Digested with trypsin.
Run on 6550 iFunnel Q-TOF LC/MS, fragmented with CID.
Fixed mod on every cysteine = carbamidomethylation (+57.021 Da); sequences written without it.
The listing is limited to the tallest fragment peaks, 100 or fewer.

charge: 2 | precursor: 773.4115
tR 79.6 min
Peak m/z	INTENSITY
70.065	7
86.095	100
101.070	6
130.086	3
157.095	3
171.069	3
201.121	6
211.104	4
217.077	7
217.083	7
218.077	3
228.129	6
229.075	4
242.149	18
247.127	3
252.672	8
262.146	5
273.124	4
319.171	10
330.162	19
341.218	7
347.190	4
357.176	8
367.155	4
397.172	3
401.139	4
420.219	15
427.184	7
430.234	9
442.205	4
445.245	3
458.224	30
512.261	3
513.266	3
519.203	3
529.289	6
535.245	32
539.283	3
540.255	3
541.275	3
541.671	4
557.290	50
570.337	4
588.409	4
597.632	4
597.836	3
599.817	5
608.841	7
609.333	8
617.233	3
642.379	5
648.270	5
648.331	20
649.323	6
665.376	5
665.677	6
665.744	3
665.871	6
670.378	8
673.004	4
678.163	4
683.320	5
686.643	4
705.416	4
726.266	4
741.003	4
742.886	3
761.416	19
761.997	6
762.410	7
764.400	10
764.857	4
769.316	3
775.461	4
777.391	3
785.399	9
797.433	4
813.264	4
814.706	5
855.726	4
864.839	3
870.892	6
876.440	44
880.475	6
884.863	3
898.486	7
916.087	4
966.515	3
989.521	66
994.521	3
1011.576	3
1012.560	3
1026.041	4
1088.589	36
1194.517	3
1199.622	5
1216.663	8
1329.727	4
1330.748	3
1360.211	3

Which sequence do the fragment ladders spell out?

Precursor at m/z 773.4115 and 2+, hence neutral mass 1544.808 Da.

Reading from the C-terminal end, the y series starts at water plus a proton (19.018):
y 319.171: +300.153 = residues left unassigned
y 420.219: +101.048 = T
y 535.245: +115.026 = D
y 648.331: +113.086 = L/I
y 761.416: +113.085 = L/I
y 876.440: +115.024 = D
y 989.521: +113.081 = L/I
y 1088.589: +99.068 = V
y 1216.663: +128.074 = Q
y 1329.727: +113.064 = L/I
Interval from the last y ion to the full peptide (MH+): 216.09 = a gap that fits D + T, or E + S (order open)

With a proton (1.007) as the starting point, the b ladder from the N-terminus reads:
b2 217.083: +216.076 = a gap that fits D + T, or E + S (order open)
b3 330.162: +113.079 = L/I
b4 458.224: +128.062 = Q
b5 557.290: +99.066 = V
b6 670.378: +113.088 = L/I
b7 785.399: +115.021 = D
b8 898.486: +113.087 = L/I
b9 1011.576: +113.090 = L/I

Combined: <216.076>LQVLDLLDT<300.153>. These steps give only the mass of each gap. L is written for L/I.

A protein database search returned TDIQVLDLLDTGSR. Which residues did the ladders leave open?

Gap 216.076 -> TD (216.075)
Gap 300.153 -> GSR (300.155)
The peptide's calculated mass is 1544.805 Da.

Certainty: 0.99
Marked peaks:
- immonium L/I, 86.095
- y9, 989.521
- b5, 557.290
- y8, 876.440
- y10, 1088.589
- y5, 535.245
- b4, 458.224
- y6, 648.331
- y7, 761.416
- b3, 330.162
- internal IQ, 242.149
- y4, 420.219
- precursor-18(2+), 764.400
- y3, 319.171
- b7, 785.399
- b6, 670.378
- internal DIQ, 357.176
- y11, 1216.663
- b8, 898.486
- internal IQV, 341.218
- b2, 217.083
- y11(2+), 608.841
- b8-18, 880.475
- immonium Q, 101.070
- y12(2+) iso1, 665.871
- y11-18(2+), 599.817
- y11-17, 1199.622
- a6, 642.379
- y12(2+), 665.376
- y12, 1329.727
- b9, 1011.576
- b5-18, 539.283